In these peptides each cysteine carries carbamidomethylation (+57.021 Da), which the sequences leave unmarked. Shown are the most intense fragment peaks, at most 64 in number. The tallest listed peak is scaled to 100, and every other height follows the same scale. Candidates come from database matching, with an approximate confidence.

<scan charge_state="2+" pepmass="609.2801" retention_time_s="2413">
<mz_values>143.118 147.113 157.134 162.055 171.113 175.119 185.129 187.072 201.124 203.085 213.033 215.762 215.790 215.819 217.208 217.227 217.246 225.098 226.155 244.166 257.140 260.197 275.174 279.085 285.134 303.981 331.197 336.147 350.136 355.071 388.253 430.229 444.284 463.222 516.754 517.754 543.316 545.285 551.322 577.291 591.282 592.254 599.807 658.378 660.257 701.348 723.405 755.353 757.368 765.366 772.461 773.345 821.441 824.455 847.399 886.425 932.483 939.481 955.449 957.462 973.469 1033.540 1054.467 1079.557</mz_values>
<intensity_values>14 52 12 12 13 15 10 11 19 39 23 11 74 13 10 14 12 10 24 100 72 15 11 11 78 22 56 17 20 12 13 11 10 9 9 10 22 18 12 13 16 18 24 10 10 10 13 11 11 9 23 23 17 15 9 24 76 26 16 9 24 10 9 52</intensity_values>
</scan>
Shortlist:
1) M[+15.9949]MDTTAYLQK [0.55]
2) MM[+15.9949]DTTAYLQK [0.35]
The peaks do not settle the modification site.
Species: Bos taurus; Observed mass: 1216.546 Da
Assigned peaks under the best match:
mz,ion
147.11,y1
275.17,y2
388.25,y3
551.32,y4
723.41,y6
824.46,y7
939.48,y8
279.09,b2
Another precursor seems to contribute: HFCGGTLISPK, charge 2, m/z 608.81; its peaks: y2 244.17, b2 285.13, y3 331.20, y4 444.28, b6 660.26, y8 772.46, b7 773.35, b8 886.43, y10 1079.56

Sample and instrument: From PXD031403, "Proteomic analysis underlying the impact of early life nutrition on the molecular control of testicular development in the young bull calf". The specimen is from Bos taurus. The sample: material: testes parenchyma. The digest was prepared with trypsin. The mass spectrometer used was Q Exactive, with HCD as the fragmentation method.